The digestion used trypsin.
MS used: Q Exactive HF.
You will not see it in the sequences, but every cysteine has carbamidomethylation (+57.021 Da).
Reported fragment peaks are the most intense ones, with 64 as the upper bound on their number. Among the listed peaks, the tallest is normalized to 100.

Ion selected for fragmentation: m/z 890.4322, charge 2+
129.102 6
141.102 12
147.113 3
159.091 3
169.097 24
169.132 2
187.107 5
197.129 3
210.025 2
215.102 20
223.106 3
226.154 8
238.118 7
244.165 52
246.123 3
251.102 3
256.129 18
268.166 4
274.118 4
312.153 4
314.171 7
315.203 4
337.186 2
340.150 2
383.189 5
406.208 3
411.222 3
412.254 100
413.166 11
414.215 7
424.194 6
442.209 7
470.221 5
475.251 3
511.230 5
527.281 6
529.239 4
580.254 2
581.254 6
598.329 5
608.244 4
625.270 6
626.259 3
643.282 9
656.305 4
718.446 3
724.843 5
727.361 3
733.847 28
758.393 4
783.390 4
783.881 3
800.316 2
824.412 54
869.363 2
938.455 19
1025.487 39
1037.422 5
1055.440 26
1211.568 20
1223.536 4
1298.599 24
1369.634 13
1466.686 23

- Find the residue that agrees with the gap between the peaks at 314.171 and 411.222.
  Difference 97.051, in line with proline (P) (residue mass 97.053).

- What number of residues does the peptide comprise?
  A total of 17 residues.

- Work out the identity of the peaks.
  147.113 y1, 244.165 y2, 315.203 y3, 412.254 y4, 527.281 y5, 727.361 y7, 824.412 y8, 938.455 y9, 1025.487 y10, 1211.568 y11, 1298.599 y12, 1369.634 y13, 1466.686 y14, 733.847 y14^2, 215.102 b2, 314.171 b3, 411.222 b4, 129.102 y1-H2O, 226.154 y2-H2O, 724.843 y14-H2O^2, 187.107 a2, 141.102 int PA-CO, 169.097 int PA, 169.132 int VP-CO, 197.129 int VP, 238.118 int PAS-H2O, 246.123 int SW-CO, 256.129 int PAS, 268.166 int VPA, 274.118 int SW, 312.153 int DVP, 383.189 int DVPA, 413.166 int PEAD, 442.209 int PASW, 529.239 int PASWS, 581.254 int PEADPA, 643.282 int PASWSN, 159.091 imm W

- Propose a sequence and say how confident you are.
  VDVPASWSNPEADPAPK, probability 99%

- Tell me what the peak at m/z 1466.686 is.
  The m/z 1466.686 peak is y14, meaning the last 14 residues (PASWSNPEADPAPK), charge 1+.

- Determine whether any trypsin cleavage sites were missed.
  None were missed.

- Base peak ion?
  m/z 412.254 represents y4, namely the last 4 residues (PAPK), charge 1+.

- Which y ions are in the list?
  y1, y2, y3, y4, y5, y7, y8, y9, y10, y11, y12, y13 and y14.